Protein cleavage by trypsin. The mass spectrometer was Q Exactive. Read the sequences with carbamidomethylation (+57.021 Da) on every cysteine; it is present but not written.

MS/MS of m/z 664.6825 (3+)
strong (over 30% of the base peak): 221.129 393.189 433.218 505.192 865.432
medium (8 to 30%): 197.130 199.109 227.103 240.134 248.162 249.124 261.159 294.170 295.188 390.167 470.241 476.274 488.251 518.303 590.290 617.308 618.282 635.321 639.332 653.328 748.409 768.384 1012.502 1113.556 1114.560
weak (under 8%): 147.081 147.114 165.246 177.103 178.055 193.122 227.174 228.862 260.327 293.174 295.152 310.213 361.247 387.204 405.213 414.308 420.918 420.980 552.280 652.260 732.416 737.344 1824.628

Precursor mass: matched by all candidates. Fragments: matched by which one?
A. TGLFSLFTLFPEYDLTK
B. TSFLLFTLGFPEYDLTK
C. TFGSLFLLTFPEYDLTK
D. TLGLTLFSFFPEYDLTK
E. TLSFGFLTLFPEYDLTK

TFGSLFLLTFPEYDLTK, choice C. Count the b and y ions that match: 9 for A, 9 for B, 12 for C, 9 for D and 10 for E.

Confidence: firm
Fragment assignments: 147.114: y1; 199.109: PE-CO internal; 221.129: a2; 227.103: PE internal; 227.174: LL internal; 248.162: y2; 249.124: b2; 261.159: LF internal; 361.247: y3; 390.167: PEY internal; 405.213: FGSL internal; 433.218: y7^2+; 476.274: y4; 488.251: b5-H2O; 505.192: PEYD internal; 618.282: PEYDL internal; 635.321: b6-H2O; 639.332: y5; 653.328: b6; 748.409: b7-H2O; 768.384: y6; 865.432: y7; 1012.502: y8; 1113.556: y9; 1114.560: y9 isotope